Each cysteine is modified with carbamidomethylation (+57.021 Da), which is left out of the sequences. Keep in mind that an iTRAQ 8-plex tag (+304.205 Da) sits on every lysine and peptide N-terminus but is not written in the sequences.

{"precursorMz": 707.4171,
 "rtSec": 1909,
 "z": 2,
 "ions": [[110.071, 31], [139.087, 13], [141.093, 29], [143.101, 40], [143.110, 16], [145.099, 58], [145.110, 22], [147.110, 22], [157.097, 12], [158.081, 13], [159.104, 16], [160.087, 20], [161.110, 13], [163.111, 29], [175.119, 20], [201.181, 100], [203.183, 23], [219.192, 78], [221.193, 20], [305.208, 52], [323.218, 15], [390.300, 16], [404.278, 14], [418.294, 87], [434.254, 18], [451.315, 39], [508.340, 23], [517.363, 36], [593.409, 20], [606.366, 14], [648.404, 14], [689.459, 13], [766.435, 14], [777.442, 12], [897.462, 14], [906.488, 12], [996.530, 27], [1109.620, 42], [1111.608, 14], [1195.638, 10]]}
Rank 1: IVMEEGK
Probability correct: 0.99
Runners-up: -
PTMs: only the fixed ones
Formula: C48[13C]14H108N14[15N]2O18S
Precursor error: +2.7 ppm
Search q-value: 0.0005
Protein match: KASH domain-containing protein (C7M84_000350, A0A423TWS3)
Position in protein: 2272-2278
Measured neutral mass: 1412.820 Da
Labelled peaks: {"a1+": 390.300, "b1+": 418.294, "y1+": 451.315, "y2+": 508.340, "b2+": 517.363, "b3+": 648.404, "b4+": 777.442, "y5+": 897.462, "b5+": 906.488, "y6+": 996.530}

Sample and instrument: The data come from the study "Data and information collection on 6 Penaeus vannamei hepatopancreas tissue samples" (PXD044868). The material is from Penaeus vannamei. The sample: material: hepatopancreas; treatment: white spot syndrome virus infection; time: 12 h post infection. The protein sample was treated with trypsin for digestion. For these measurements the instrument was Q Exactive HF.